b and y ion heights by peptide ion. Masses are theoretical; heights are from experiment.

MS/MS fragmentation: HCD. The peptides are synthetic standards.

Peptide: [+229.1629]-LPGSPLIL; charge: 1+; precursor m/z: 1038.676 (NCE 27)
343.254 | 480 <b1>
440.307 | 30 <b2>
455.323 | 110 <y4>
497.328 | 60 <b3>
542.355 | 20 <y5>
584.361 | 460 <b4>
696.429 | 999 <y7>
794.497 | 200 <b6>
907.581 | 420 <b7>

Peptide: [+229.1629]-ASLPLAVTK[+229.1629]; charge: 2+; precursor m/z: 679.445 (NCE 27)
301.207 | 230 <b1>
376.276 | 180 <y1>
388.239 | 240 <b2>
429.287 | 50 <y6(2+)>
477.323 | 260 <y2>
501.323 | 999 <b3>
576.392 | 150 <y3>
598.376 | 40 <b4>
647.429 | 150 <y4>
711.460 | 110 <b5>
760.513 | 50 <y5>
782.497 | 140 <b6>
857.566 | 939 <y6>
881.566 | 140 <b7>
970.650 | 70 <y7>
982.613 | 60 <b8>
1057.682 | 150 <y8>

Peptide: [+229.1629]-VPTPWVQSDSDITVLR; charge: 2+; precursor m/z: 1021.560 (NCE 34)
175.119 | 160 <y1>
288.203 | 20 <y2>
329.239 | 999 <b1>
387.271 | 20 <y3>
426.291 | 30 <b2>
488.319 | 40 <y4>
527.339 | 170 <b3>
601.403 | 250 <y5>
716.430 | 10 <y6>
758.394 | 150 <y13(2+)>
803.462 | 200 <y7>
808.918 | 20 <y14(2+)>
810.471 | 50 <b5>
857.444 | 70 <y15(2+)>
909.540 | 50 <b6>
918.489 | 30 <y8>
1005.521 | 80 <y9>
1037.598 | 30 <b7>
1133.580 | 110 <y10>
1232.648 | 80 <y11>
1239.657 | 50 <b9>
1418.727 | 30 <y12>
1441.716 | 40 <b11>
1515.780 | 110 <y13>
1616.828 | 10 <y14>
1713.881 | 310 <y15>
1868.000 | 10 <b15>

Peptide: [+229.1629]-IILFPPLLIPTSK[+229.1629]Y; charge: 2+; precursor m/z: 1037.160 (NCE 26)
343.254 | 120 <b1>
456.338 | 130 <b2>
569.422 | 350 <b3>
626.371 | 10 <y3>
679.418 | 200 <y10(2+)>
716.491 | 999 <b4>
813.544 | 30 <b5>
824.472 | 230 <y5>
937.556 | 40 <y6>
946.623 | 40 <b13(2+)>
1023.680 | 20 <b7>
1050.640 | 30 <y7>
1136.765 | 20 <b8>
1249.849 | 50 <b9>
1260.776 | 40 <y9>
1357.829 | 410 <y10>
1504.898 | 50 <y11>
1617.982 | 20 <y12>

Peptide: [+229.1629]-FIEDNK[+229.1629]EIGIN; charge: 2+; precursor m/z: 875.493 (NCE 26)
133.061 | 10 <y1>
377.239 | 130 <b1>
490.323 | 70 <b2>
603.350 | 50 <b6(2+)>
619.365 | 80 <b3>
667.871 | 270 <b7(2+)>
724.414 | 559 <b8(2+)>
734.392 | 290 <b4>
752.924 | 290 <b9(2+)>
809.466 | 999 <b10(2+)>
848.435 | 30 <b5>
902.551 | 20 <y6>
1016.594 | 190 <y7>
1131.621 | 40 <y8>
1260.663 | 40 <y9>
1373.747 | 30 <y10>

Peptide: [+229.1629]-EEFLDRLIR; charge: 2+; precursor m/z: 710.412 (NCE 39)
175.119 | 999 <y1>
279.198 | 49 <y4(2+)>
288.203 | 136 <y2>
359.213 | 382 <b1>
401.287 | 456 <y3>
466.787 | 62 <y7(2+)>
488.255 | 358 <b2>
510.272 | 247 <b6(2+)>
531.309 | 197 <y8(2+)>
557.388 | 654 <y4>
566.814 | 123 <b7(2+)>
623.356 | 358 <b8(2+)>
635.324 | 308 <b3>
748.408 | 197 <b4>
863.435 | 728 <b5>
1019.536 | 86 <b6>
1061.610 | 99 <y8>
1245.704 | 197 <b8>

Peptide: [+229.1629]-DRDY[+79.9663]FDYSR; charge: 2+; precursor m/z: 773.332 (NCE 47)
175.119 | 999 <y1>
262.151 | 210 <y2>
345.197 | 350 <b1>
425.214 | 949 <y3>
430.181 | 70 <b4(2+)>
501.298 | 120 <b2>
503.715 | 30 <b5(2+)>
540.241 | 60 <y4>
561.229 | 190 <b6(2+)>
616.325 | 100 <b3>
687.310 | 30 <y5>
859.355 | 20 <b4>
930.339 | 70 <y6>
1006.423 | 30 <b5>
1045.366 | 30 <y7>
1121.450 | 40 <b6>

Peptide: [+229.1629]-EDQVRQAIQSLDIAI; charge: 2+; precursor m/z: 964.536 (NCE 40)
132.102 | 40 <y1>
203.139 | 70 <y2>
359.213 | 100 <b1>
474.240 | 230 <b2>
528.785 | 70 <b7(2+)>
585.327 | 50 <b8(2+)>
602.298 | 100 <b3>
649.357 | 170 <b9(2+)>
692.873 | 160 <b10(2+)>
701.367 | 90 <b4>
749.415 | 50 <b11(2+)>
806.928 | 999 <b12(2+)>
863.470 | 60 <b13(2+)>
1169.648 | 40 <b8>
1384.738 | 30 <b10>

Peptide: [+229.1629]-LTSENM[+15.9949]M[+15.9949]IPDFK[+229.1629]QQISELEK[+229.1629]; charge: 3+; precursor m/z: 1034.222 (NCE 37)
343.254 | 609 <b1>
376.276 | 799 <y1>
444.302 | 330 <b2>
505.318 | 320 <y2>
531.334 | 180 <b3>
618.402 | 340 <y3>
660.377 | 400 <b4>
747.445 | 170 <y4>
774.419 | 380 <b5>
780.972 | 130 <y9(2+)>
834.477 | 559 <y5>
854.506 | 999 <y10(2+)>
921.455 | 100 <b6>
947.561 | 250 <y6>
960.546 | 679 <y12(2+)>
1017.088 | 90 <y13(2+)>
1068.490 | 50 <b7>
1075.620 | 180 <y7>
1181.574 | 30 <b8>
1203.678 | 140 <y8>
1285.666 | 30 <y17(2+)>